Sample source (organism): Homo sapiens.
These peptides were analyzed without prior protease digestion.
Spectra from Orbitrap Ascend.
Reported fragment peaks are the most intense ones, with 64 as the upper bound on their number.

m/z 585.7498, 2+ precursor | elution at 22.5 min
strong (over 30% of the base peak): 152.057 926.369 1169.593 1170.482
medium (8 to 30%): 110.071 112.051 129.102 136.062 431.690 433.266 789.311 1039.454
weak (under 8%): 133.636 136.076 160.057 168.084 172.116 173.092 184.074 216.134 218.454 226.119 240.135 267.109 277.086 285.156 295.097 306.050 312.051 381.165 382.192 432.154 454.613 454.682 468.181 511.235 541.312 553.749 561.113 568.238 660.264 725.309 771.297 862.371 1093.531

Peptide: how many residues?
The peptide has 9 residues.

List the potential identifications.
MIHEVEHEM(ox) 99%

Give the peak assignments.
H immonium 110.071
y2-H2O 277.086
y2 295.097
b3 382.192
y3 432.154
y7-H2O 2+ 454.682
b4 511.235
precursor-CH4SO 2+ 553.749
y5 660.264
y6-CH4SO 725.309
y6-H2O 771.297
y6 789.311
y7-CH4SO 862.371
y7 926.369
y8 1039.454

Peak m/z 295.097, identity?
m/z 295.097: y2, the last 2 residues (EM), charge 1+.